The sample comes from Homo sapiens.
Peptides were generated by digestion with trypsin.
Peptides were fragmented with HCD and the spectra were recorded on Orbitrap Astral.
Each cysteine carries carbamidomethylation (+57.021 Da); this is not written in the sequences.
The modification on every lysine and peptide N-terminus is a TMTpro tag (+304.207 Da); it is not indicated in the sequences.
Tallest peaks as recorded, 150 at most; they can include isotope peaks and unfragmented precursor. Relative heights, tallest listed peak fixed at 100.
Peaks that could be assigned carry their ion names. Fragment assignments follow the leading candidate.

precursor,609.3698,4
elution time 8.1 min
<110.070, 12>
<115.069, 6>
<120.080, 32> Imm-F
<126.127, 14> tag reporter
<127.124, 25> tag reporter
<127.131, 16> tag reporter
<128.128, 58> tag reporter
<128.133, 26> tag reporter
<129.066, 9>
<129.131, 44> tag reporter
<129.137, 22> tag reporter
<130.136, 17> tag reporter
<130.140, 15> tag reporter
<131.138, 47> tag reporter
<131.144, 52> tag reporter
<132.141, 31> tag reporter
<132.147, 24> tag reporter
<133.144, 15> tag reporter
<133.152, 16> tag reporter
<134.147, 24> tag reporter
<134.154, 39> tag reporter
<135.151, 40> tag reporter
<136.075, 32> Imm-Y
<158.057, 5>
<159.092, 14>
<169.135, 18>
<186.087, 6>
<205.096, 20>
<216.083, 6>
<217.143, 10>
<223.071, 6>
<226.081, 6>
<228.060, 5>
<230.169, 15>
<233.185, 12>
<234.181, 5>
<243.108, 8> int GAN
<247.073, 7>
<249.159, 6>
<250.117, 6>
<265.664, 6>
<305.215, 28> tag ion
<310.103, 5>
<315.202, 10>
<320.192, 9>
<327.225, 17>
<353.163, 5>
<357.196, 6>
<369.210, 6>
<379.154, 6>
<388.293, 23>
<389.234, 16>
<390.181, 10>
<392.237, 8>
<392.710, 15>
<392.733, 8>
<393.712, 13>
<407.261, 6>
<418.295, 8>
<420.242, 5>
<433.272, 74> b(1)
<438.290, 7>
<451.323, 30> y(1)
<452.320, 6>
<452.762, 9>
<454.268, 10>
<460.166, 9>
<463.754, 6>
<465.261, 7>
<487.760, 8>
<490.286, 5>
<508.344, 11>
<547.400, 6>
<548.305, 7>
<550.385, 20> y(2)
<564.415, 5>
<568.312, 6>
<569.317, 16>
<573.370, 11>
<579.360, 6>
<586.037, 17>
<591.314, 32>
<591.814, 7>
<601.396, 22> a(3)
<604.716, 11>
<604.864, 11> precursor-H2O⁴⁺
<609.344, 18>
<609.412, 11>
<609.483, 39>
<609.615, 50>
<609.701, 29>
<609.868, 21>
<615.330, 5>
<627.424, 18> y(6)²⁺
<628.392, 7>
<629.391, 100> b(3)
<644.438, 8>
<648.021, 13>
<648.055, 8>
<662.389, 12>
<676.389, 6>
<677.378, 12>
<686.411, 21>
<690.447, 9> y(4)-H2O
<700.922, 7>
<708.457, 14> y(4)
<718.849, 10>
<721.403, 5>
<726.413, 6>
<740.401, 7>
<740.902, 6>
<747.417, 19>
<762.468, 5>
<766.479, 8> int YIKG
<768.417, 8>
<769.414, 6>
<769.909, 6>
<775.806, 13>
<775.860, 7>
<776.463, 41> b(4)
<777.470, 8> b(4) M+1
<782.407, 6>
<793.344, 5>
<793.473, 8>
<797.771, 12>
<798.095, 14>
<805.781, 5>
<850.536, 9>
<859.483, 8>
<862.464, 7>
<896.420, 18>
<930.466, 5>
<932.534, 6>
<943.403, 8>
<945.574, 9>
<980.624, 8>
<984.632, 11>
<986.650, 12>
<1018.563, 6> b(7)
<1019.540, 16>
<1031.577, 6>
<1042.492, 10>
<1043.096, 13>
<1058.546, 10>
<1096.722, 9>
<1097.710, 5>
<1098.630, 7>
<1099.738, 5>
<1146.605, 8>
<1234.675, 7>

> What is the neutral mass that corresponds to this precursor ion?
2433.450 Da = 4 × (m/z − 1.00728).

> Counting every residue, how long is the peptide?
A total of 14 residues.

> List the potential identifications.
QPVFGANYIKGTVK (almost certain)

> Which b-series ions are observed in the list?
b1, b3, b4 and b7.

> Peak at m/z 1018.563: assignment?
m/z 1018.563 corresponds to b(7), i.e. the first 7 residues (QPVFGAN), charge 1+.

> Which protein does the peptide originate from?
WW domain-binding protein 2 (WBP2, Q969T9), residues 84 to 97.